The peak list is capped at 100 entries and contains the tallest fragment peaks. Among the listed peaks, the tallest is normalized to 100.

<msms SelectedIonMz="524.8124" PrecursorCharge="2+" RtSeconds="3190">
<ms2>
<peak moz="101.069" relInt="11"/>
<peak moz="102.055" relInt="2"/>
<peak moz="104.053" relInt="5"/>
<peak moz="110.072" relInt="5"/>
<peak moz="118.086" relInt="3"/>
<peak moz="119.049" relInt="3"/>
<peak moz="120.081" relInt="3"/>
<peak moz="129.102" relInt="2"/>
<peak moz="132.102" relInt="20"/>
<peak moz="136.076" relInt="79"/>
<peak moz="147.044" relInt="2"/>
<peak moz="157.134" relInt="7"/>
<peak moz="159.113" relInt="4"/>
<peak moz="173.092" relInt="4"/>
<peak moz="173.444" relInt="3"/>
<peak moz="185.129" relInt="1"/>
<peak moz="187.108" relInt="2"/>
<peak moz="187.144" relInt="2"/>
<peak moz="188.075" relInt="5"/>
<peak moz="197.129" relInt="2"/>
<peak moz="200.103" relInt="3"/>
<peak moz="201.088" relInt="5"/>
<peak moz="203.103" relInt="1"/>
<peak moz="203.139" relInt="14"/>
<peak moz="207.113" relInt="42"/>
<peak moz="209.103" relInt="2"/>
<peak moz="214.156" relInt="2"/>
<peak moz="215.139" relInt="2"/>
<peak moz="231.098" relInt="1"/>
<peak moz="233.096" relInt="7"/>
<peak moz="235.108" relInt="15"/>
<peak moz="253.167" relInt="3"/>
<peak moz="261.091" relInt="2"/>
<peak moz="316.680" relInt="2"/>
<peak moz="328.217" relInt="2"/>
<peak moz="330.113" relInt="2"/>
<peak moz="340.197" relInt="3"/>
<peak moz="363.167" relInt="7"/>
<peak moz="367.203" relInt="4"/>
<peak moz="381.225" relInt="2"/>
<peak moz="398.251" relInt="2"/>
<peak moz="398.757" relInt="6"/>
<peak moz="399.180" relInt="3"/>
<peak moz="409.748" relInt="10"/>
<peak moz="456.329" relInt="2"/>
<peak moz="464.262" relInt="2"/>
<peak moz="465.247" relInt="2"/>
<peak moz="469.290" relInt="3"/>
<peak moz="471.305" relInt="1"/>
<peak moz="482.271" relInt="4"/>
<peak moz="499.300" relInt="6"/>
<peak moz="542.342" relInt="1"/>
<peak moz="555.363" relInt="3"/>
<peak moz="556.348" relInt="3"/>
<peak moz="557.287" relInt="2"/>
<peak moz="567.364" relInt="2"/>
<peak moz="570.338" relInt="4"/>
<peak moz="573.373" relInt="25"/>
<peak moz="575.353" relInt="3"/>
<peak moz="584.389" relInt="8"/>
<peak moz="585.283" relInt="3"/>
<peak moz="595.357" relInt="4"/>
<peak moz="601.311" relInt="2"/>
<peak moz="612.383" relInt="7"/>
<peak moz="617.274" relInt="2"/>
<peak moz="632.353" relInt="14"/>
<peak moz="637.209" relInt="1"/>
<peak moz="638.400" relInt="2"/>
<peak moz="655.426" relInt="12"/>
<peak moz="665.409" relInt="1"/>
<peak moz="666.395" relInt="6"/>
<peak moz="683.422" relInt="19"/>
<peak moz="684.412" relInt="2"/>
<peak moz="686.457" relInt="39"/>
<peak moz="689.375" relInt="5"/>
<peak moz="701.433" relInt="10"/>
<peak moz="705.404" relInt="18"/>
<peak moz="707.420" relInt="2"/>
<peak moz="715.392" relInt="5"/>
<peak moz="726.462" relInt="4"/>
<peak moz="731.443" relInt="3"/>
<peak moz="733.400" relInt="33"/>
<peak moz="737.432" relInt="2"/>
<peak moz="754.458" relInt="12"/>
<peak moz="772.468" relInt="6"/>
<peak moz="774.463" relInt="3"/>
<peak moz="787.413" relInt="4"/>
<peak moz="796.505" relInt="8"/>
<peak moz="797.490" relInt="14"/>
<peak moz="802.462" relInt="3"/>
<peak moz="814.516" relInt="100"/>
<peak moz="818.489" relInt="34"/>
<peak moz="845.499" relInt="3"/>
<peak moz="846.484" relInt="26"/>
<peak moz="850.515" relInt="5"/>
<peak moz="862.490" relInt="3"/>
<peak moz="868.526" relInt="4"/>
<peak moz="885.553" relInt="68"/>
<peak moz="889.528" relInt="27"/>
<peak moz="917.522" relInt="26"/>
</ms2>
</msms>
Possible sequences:
1. YAQIRTIAI	very strong
Modified residues: none
Formula: C48H81N13O13
Monoisotopic mass: 1047.6077 Da
Bonds covered: 8 of 8
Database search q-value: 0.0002
Neutral mass: 1047.610 Da
Assignments: y1 = 132.102; immonium Y = 136.076; y2-H2O = 185.129; internal-TI-CO = 187.144; internal-TI-H2O = 197.129; internal-AQ = 200.103; y2 = 203.139; a2 = 207.113; internal-TI = 215.139; b2 = 235.108; b5^2 = 316.680; b3 = 363.167; b6^2 = 367.203; internal-QIR = 398.251; y7-H2O^2 = 398.757; internal-AQIR = 469.290; internal-QIRT = 499.300; y5-H2O = 555.363; y5-NH3 = 556.348; y5 = 573.373; b5 = 632.353; y6 = 686.457; a6 = 705.404; b6-H2O = 715.392; b6 = 733.400; y7-H2O = 796.505; y7-NH3 = 797.490; y7 = 814.516; a7 = 818.489; b7 = 846.484; y8-NH3 = 868.526; y8 = 885.553; a8 = 889.528; b8 = 917.522

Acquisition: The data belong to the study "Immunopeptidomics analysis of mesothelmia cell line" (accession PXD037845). The sample derives from Homo sapiens. Undigested sample; no protease applied. The instrument used was Orbitrap Fusion.